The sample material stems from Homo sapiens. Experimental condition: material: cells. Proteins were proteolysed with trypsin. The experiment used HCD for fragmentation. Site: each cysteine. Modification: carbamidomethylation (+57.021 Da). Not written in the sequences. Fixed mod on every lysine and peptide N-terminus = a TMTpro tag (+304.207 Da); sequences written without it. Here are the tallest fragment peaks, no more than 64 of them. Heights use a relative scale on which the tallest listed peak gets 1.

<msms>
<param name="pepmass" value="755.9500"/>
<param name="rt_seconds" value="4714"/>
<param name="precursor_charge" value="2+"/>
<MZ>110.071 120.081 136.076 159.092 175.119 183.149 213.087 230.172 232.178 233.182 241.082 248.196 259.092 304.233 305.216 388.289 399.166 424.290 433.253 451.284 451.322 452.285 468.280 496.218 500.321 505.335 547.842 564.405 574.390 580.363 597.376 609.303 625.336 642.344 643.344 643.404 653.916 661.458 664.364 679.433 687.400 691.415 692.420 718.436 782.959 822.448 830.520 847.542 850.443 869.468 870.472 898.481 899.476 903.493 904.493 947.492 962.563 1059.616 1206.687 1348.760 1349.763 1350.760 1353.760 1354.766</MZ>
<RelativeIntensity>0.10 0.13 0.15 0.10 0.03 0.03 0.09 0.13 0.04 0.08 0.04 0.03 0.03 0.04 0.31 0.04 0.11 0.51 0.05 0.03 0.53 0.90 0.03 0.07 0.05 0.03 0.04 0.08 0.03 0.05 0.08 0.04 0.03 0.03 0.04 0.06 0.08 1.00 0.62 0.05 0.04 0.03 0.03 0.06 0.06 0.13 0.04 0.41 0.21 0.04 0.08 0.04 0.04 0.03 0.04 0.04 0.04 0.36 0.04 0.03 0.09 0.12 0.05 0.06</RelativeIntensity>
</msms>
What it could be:
* FPDWPIK (confidence 0.99)
Modifications: only the fixed ones
Precursor error: +0.9 ppm
Matched intensity: 71%
Cleavages seen: 6 of 6
Source protein: DnaJ homolog subfamily C member 13 (DNAJC13, O75165)
Organism: Homo sapiens
Residues the ladder does not order: none
Fragment annotation:
m/z 451.322: y1
m/z 564.405: y2
m/z 661.458: y3
m/z 847.542: y4
m/z 962.563: y5
m/z 1059.616: y6
m/z 452.285: b1
m/z 664.364: b3
m/z 850.443: b4
m/z 947.492: b5
m/z 424.290: a1
m/z 822.448: a4
m/z 213.087: int. PD
m/z 399.166: int. PDW
m/z 496.218: int. PDWP
m/z 609.303: int. PDWPI
m/z 120.081: immonium F
m/z 159.092: immonium W
m/z 305.216: intact tag